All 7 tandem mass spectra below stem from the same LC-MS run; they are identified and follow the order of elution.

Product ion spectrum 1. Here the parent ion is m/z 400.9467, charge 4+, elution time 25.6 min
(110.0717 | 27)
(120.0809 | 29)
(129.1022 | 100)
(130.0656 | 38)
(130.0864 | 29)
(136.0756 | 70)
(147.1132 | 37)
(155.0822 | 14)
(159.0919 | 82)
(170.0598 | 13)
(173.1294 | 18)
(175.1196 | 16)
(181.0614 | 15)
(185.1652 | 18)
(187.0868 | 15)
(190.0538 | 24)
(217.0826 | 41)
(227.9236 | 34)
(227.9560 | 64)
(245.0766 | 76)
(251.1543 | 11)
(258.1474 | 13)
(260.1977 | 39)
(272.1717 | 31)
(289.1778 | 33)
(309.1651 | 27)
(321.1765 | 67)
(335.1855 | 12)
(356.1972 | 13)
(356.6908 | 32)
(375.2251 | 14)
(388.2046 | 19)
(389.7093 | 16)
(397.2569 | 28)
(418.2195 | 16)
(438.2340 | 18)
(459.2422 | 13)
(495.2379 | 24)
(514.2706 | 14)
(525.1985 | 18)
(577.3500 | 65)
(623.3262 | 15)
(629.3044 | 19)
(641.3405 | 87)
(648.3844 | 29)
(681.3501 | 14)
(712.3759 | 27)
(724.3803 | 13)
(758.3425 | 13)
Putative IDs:
- MKQAWDEAPM[+15.9949]HIK	0.99
PTMs: oxidation on M10
Matched intensity: 49%
Bonds covered: 7 of 12
Protein: 17-beta-hydroxysteroid dehydrogenase type 6 (HSD17B6, G5BB63)
Location: 223-235
Order taken from the database: M1-Q3, W5-E7, P9-M10
Peak labels: y1 = 147.1132, y2 = 260.1977, y3 = 397.2569, y5 = 641.3405, y5(2+) = 321.1765, y6 = 712.3759, y6(2+) = 356.6908, b3 = 388.2046, b4 = 459.2422, y1-H2O = 129.1022, y1-NH3 = 130.0864, y5-CH4SO = 577.3500, y5-CH4SO(2+) = 289.1778, y6-CH4SO = 648.3844, int(PM[+15.9949]HI) = 495.2379, immonium H = 110.0717, immonium W = 159.0919

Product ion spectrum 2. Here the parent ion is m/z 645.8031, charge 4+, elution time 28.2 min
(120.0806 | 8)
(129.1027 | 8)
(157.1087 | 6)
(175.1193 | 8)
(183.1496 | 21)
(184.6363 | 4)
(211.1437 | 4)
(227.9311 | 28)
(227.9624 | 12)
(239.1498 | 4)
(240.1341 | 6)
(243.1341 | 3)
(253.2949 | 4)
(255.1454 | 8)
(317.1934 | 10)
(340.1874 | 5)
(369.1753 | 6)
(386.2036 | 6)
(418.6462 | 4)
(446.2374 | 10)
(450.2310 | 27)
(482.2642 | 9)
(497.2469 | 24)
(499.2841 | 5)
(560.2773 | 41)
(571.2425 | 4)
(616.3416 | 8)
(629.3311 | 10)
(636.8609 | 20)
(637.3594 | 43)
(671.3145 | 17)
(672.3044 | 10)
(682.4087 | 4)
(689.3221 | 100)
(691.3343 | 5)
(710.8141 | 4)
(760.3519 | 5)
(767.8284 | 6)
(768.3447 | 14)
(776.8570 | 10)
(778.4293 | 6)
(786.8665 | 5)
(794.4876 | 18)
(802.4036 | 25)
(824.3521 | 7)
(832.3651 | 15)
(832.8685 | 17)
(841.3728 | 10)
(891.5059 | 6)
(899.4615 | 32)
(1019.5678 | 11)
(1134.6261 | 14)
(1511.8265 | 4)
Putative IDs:
- QKEIFAM[+15.9949]DDKSENEPIENEAAR	0.90
PTMs: oxidation on M7
Matched intensity: 63%
Bonds covered: 10 of 21
Order taken from the database: Q1-E3, F5-N13
Peak labels: y1 = 175.1193, y3 = 317.1934, y4 = 446.2374, y5 = 560.2773, y6 = 689.3221, y7 = 802.4036, y8 = 899.4615, y8(2+) = 450.2310, b3 = 386.2036, b4 = 499.2841, b13(2+) = 776.8570, b14(2+) = 841.3728, y1-H2O = 157.1087, y6-H2O = 671.3145, y6-NH3 = 672.3044, b2-H2O = 239.1498, b2-NH3 = 240.1341, b2-H2O(2+) = 120.0806, b3-NH3 = 369.1753, b4-NH3 = 482.2642, b5-NH3 = 629.3311, b12-H2O(2+) = 710.8141, b13-NH3(2+) = 768.3447, b14-H2O(2+) = 832.3651, b14-NH3(2+) = 832.8685, int(PI-CO) = 183.1496, int(PI) = 211.1437, int(EI) = 243.1341, int(EPI) = 340.1874
Likely co-fragmented peptide: RPQDLPAIQPR, 2+, precursor 645.87. Ions: b4 = 497.2469, y7 = 794.4876, b8 = 891.5059, b9 = 1019.5678, y10 = 1134.6261

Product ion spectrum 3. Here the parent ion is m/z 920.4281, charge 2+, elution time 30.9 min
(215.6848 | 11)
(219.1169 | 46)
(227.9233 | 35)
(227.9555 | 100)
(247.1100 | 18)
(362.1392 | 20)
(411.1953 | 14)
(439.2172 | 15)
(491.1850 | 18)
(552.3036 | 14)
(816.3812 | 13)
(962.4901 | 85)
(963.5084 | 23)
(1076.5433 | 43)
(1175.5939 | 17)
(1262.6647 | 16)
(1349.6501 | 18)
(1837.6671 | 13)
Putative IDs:
- M[+15.9949]VDESSVNPGQQLYEK	0.99
PTMs: oxidation on M1
Matched intensity: 59%
Bonds covered: 8 of 15
Order taken from the database: M1-V2, P9-Q12, Y14-K16
Peak labels: y3 = 439.2172, y4 = 552.3036, y8 = 962.4901, y9 = 1076.5433, y10 = 1175.5939, y12 = 1349.6501, b2 = 247.1100, b3 = 362.1392, b4 = 491.1850, a2 = 219.1169, int(PGQQ) = 411.1953

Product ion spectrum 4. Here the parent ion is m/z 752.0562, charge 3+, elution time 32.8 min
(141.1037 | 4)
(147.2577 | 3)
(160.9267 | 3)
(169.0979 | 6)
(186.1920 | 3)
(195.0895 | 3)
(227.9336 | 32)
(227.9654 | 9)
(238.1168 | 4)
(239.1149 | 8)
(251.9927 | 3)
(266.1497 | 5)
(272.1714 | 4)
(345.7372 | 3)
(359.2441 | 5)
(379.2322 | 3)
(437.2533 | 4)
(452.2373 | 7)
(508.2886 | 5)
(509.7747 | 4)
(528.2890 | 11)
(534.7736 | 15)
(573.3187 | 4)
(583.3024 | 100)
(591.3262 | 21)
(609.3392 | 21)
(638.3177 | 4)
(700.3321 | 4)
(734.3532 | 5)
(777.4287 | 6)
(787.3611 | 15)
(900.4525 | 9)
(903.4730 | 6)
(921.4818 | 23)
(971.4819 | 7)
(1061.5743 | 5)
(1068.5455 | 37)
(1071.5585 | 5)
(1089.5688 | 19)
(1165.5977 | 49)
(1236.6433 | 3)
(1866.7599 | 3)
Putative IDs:
- HTVVATPASGPAPPALSGDQQPR	0.99
PTMs: none
Matched intensity: 83%
Bonds covered: 15 of 22
Order taken from the database: H1-T2, P7-A8, S9-G10, G18-D19, P22-R23
Peak labels: y2 = 272.1714, y4 = 528.2890, y6 = 700.3321, y7 = 787.3611, y8 = 900.4525, y9 = 971.4819, y10 = 1068.5455, y10(2+) = 534.7736, y11 = 1165.5977, y11(2+) = 583.3024, y12 = 1236.6433, b2 = 239.1149, b4 = 437.2533, b5 = 508.2886, b6 = 609.3392, b8 = 777.4287, b10 = 921.4818, b11(2+) = 509.7747, b12 = 1089.5688, b6-H2O = 591.3262, b10-H2O = 903.4730, b10-H2O(2+) = 452.2373, b12-H2O = 1071.5585, a12 = 1061.5743, int(PA-CO) = 141.1037, int(PA) = 169.0979, int(PAP) = 266.1497, int(PPAL) = 379.2322

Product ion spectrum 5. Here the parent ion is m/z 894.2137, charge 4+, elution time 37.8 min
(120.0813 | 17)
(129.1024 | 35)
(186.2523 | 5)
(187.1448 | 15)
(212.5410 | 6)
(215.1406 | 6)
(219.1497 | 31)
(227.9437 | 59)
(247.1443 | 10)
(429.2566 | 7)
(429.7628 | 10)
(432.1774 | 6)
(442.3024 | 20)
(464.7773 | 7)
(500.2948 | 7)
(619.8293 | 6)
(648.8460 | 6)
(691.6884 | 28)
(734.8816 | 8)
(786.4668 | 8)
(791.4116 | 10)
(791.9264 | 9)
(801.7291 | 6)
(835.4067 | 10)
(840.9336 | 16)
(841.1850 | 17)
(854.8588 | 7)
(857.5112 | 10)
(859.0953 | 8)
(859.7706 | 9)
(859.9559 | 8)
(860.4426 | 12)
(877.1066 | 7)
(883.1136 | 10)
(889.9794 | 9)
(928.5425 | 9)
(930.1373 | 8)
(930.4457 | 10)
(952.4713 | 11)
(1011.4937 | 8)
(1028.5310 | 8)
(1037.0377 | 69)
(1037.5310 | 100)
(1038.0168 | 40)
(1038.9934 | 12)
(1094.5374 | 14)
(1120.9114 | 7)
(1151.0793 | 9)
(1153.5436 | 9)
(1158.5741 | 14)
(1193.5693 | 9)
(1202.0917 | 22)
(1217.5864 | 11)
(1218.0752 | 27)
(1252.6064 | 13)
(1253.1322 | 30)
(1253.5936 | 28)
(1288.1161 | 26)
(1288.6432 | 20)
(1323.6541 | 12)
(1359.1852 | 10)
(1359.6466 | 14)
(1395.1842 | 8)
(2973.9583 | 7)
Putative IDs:
- TIKVTTAAAAAATSQDPEQHLTELREPAPGTNQR	0.90
PTMs: none
Matched intensity: 47%
Bonds covered: 15 of 33
Protein: COP9 signalosome complex subunit 7a (COPS7A, G5CAQ5)
Location: 219-252
Order taken from the database: T1-I2, K3-V4, T5-A8, P17-Q19, T22-E23, L24-R34
Peak labels: y11(2+) = 619.8293, y13(2+) = 734.8816, y14(2+) = 791.4116, y15(2+) = 859.9559, y18(2+) = 1037.0377, y18(3+) = 691.6884, y19(2+) = 1094.5374, y20(2+) = 1158.5741, y21(2+) = 1202.0917, y21(3+) = 801.7291, y22(2+) = 1252.6064, y22(3+) = 835.4067, y23(2+) = 1288.1161, y23(3+) = 859.0953, y24(2+) = 1323.6541, y25(2+) = 1359.1852, y26(3+) = 930.1373, b2 = 215.1406, b4 = 442.3024, b8 = 786.4668, b9 = 857.5112, b9(2+) = 429.2566, b10 = 928.5425, b10(2+) = 464.7773, b11(2+) = 500.2948, y18-NH3(2+) = 1028.5310, y21-NH3(2+) = 1193.5693, a2 = 187.1448, y18(2+) 13C = 1037.5310

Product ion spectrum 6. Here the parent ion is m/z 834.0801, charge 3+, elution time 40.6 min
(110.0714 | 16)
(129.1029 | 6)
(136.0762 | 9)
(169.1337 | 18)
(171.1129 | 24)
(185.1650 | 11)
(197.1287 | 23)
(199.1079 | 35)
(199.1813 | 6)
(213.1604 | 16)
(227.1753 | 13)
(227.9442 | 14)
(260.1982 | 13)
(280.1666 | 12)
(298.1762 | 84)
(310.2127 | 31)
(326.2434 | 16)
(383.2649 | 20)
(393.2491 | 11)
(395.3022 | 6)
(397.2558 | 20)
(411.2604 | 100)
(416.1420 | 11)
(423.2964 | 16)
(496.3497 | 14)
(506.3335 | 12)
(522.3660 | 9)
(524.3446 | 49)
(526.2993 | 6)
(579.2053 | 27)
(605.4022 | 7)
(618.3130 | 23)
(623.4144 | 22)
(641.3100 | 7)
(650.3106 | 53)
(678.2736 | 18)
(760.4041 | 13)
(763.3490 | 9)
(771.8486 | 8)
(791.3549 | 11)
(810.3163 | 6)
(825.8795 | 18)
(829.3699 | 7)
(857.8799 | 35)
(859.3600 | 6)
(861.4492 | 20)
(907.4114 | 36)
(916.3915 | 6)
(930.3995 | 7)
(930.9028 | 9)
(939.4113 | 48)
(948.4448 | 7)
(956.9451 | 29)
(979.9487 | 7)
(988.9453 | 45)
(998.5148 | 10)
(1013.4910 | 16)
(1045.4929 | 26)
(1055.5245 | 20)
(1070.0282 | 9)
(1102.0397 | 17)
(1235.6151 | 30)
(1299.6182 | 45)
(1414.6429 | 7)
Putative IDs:
- TPVLIVYGDQDPM[+15.9949]GHTSFEHLK	0.99
PTMs: oxidation on M13
Matched intensity: 92%
Bonds covered: 17 of 21
Order taken from the database: T1-P2, P12-M13, S17-F18, L21-K22
Peak labels: y2 = 260.1982, y3 = 397.2558, y4 = 526.2993, y6 = 760.4041, y7 = 861.4492, y8 = 998.5148, y9 = 1055.5245, y11 = 1299.6182, y11(2+) = 650.3106, y12 = 1414.6429, y13(2+) = 771.8486, y14(2+) = 829.3699, y15(2+) = 857.8799, y16(2+) = 939.4113, y17(2+) = 988.9453, y18(2+) = 1045.4929, y19(2+) = 1102.0397, b2 = 199.1079, b3 = 298.1762, b4 = 411.2604, b5 = 524.3446, b6 = 623.4144, y1-H2O = 129.1029, y11-CH4SO = 1235.6151, y11-CH4SO(2+) = 618.3130, y11-H2O(2+) = 641.3100, y13-NH3(2+) = 763.3490, y15-CH4SO(2+) = 825.8795, y16-CH4SO(2+) = 907.4114, y16-H2O(2+) = 930.3995, y16-NH3(2+) = 930.9028, y17-CH4SO(2+) = 956.9451, y17-H2O(2+) = 979.9487, y18-CH4SO(2+) = 1013.4910, y19-CH4SO(2+) = 1070.0282, b3-H2O = 280.1666, b4-H2O = 393.2491, b5-H2O = 506.3335, b6-H2O = 605.4022, a2 = 171.1129, a4 = 383.2649, a5 = 496.3497, int(PV-CO) = 169.1337, int(VL-CO) = 185.1650, int(PV) = 197.1287, int(LI-CO) = 199.1813, int(VL) = 213.1604, int(LI) = 227.1753, int(PVL) = 310.2127, int(VLI) = 326.2434, int(GDQD) = 416.1420, int(PVLI) = 423.2964, int(PVLIV) = 522.3660, immonium H = 110.0714, immonium Y = 136.0762

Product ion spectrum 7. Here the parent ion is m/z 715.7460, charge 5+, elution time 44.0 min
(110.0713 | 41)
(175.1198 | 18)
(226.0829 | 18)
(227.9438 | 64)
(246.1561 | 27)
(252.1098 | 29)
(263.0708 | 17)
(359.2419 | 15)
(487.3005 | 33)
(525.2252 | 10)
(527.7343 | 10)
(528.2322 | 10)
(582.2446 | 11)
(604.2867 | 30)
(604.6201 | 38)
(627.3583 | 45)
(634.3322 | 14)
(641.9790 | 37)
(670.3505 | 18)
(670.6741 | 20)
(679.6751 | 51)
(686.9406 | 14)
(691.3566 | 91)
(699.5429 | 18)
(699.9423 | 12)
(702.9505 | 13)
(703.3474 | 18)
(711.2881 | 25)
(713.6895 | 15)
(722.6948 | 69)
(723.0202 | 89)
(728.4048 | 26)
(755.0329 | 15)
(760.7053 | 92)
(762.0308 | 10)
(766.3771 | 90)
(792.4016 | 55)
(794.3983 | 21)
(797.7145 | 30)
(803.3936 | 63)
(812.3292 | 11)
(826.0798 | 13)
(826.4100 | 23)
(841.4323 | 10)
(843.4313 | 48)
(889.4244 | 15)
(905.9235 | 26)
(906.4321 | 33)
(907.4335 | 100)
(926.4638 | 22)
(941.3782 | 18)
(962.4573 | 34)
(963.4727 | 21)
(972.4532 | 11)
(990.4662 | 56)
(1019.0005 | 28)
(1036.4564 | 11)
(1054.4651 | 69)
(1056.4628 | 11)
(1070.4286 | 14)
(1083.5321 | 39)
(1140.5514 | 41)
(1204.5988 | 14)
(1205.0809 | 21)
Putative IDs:
- HNLC[+57.0215]GETEEEKIRVDILENQLM[+15.9949]DTGM[+15.9949]QLAR	0.99
PTMs: carbamidomethylation on C4, oxidation on M22 and oxidation on M26
Matched intensity: 70%
Bonds covered: 22 of 29
Order taken from the database: H1-N2, L3-C4, E10-D15
Peak labels: y1 = 175.1198, y2 = 246.1561, y3 = 359.2419, y4 = 487.3005, y5 = 634.3322, y6 = 691.3566, y7 = 792.4016, y8 = 907.4335, y9 = 1054.4651, y9(2+) = 527.7343, b2 = 252.1098, b4 = 525.2252, b5 = 582.2446, b6 = 711.2881, b7 = 812.3292, b8 = 941.3782, b9 = 1070.4286, b15(2+) = 905.9235, b15(3+) = 604.2867, b16(2+) = 962.4573, b16(3+) = 641.9790, b17(2+) = 1019.0005, b17(3+) = 679.6751, b18(2+) = 1083.5321, b18(3+) = 722.6948, b19(2+) = 1140.5514, b19(3+) = 760.7053, b20(3+) = 803.3936, y6-CH4SO = 627.3583, y7-CH4SO = 728.4048, y8-CH4SO = 843.4313, y8-H2O = 889.4244, y9-CH4SO = 990.4662, y9-H2O = 1036.4564, p-CH4SO(5+) = 702.9505, int(M[+15.9949]D) = 263.0708, immonium H = 110.0713, y9(2+) 13C = 528.2322, b15(3+) 13C = 604.6201, b15(2+) 13C = 906.4321

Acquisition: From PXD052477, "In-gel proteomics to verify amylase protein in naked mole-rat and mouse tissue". Organisms in this study: Mus musculus and Heterocephalus glaber. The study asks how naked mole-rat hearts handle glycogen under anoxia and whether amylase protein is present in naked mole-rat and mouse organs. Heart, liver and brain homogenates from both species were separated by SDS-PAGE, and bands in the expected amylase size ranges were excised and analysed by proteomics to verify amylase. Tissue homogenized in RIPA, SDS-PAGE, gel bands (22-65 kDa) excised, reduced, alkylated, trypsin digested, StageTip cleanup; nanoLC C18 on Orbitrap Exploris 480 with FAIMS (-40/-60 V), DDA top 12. Sample details: extract: in-gel tryptic digest. The proteins underwent trypsin digestion. Acquisition: HCD on Orbitrap Exploris 480.